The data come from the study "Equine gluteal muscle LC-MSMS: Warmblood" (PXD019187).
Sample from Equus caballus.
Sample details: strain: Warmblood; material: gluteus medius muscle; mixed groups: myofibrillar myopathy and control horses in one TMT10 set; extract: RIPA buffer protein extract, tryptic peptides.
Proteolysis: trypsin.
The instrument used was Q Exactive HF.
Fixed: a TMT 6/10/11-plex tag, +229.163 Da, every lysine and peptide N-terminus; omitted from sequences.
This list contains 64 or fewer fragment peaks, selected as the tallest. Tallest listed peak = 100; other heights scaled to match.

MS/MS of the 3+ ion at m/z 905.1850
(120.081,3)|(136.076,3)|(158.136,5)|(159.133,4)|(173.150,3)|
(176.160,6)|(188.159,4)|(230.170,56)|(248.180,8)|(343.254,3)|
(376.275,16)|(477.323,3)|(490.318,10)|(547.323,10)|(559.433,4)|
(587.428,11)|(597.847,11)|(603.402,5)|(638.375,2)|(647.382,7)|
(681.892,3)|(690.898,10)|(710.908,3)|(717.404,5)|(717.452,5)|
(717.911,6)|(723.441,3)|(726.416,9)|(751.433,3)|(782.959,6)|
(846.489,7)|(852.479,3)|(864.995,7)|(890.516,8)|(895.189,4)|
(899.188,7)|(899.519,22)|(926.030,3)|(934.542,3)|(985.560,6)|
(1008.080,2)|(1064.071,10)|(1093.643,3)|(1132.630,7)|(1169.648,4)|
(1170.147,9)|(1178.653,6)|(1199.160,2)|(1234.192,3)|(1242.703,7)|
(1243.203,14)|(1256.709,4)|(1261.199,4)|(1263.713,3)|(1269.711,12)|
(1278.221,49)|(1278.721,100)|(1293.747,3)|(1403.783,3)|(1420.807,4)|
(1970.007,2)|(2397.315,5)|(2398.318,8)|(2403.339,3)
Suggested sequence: KGSSFQTVSALFRENLNK [99%]
Chemical formula: C113[13C]12H204N29[15N]3O34 | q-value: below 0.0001 | Order not fixed by the main ion series: G2-Q6, F12-R13
Matched peaks:
- imm. F, 120.081
- intact tag, 230.170
- y1, 376.275
- y2, 490.318
- b6^2, 547.323
- a1, 559.433
- b1, 587.428
- b7^2, 597.847
- y3, 603.402
- b8-H2O^2, 638.375
- b8^2, 647.382
- b9-H2O^2, 681.892
- b9^2, 690.898
- y10^2, 710.908
- b10-H2O^2, 717.404
- y4, 717.452
- b10-H2O^2 iso1, 717.911
- b10^2, 726.416
- y11-H2O^2, 751.433
- b11^2, 782.959
- y5, 846.489
- p-H2O^3, 899.188
- p-NH3^3, 899.519
- b13-NH3^2, 926.030
- b13^2, 934.542
- y6-NH3, 985.560
- y17^2, 1064.071
- b6, 1093.643
- y7-NH3, 1132.630
- b17^2, 1169.648
- b17^2 iso1, 1170.147
- b8, 1293.747
- y10-NH3, 1403.783
- y10, 1420.807